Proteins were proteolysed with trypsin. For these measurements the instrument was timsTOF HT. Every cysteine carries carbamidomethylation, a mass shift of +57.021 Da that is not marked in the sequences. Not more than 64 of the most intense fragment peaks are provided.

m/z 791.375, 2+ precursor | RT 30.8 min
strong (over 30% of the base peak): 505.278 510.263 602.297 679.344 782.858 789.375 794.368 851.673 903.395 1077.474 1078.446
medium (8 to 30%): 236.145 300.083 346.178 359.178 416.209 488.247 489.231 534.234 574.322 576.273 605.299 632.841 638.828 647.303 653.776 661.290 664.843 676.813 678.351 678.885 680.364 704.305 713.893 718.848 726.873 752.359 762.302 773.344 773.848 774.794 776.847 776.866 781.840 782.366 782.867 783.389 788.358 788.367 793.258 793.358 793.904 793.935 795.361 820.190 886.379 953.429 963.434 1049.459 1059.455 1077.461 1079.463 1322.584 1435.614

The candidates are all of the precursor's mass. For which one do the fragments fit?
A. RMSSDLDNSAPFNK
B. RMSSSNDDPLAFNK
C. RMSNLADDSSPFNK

RMSNLADDSSPFNK, choice C.

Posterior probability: 99%
Peaks accounted for: 505.278 y4, 782.858 prec-NH3²⁺, 903.395 b8, 679.344 y6, 602.297 b5, 794.368 y7, 661.290 b12²⁺, 488.247 y4-NH3, 782.867 prec-H2O²⁺ 13C, 788.367 b7, 1059.455 b10-H2O, 1435.614 b13, 1077.461 b10, 489.231 b4, 886.379 b8-NH3, 704.305 y13-H2O²⁺, 1049.459 a10, 782.366 prec-H2O²⁺